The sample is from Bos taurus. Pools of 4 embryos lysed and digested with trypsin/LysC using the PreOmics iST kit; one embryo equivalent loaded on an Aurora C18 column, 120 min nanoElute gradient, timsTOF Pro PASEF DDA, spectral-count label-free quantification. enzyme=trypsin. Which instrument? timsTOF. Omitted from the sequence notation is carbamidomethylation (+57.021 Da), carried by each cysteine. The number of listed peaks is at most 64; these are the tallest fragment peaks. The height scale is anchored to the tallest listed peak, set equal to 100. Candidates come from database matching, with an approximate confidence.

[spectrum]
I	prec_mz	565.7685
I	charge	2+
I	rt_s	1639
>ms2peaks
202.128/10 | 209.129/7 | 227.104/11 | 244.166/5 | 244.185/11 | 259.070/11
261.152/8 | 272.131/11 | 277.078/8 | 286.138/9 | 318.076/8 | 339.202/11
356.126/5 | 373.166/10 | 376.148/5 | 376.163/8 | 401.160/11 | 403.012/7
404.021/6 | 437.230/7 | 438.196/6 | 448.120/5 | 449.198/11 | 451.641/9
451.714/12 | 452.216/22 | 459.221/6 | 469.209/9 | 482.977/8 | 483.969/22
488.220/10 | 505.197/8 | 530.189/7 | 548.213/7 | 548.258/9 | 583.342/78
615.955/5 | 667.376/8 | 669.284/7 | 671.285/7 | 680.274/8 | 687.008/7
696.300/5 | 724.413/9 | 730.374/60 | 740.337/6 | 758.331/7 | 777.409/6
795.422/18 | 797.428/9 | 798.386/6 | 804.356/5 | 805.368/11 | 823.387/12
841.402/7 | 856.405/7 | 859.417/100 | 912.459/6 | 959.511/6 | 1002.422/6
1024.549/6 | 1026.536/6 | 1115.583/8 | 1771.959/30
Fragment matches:
244.166,y2 +PK
583.342,y5 +PLE
730.374,y6 +M[Oxidation]
859.417,y7 +E
401.160,b4
758.331,b7 +M[Oxidation]PL
795.422,y7-CH4SO
841.402,y7-H2O
530.189,b5-H2O
373.166,a4
286.138,int. GVE
376.148,int. VEM[Oxidation]
What it could be:
#1 DGVEM[Oxidation]PLEPK (99%)
Theoretical neutral mass: 1129.5325 Da | Bond coverage: 5 of 9 | Measured neutral mass: 1129.522 Da | Order taken from the database: D1-V3, P6-L7, P9-K10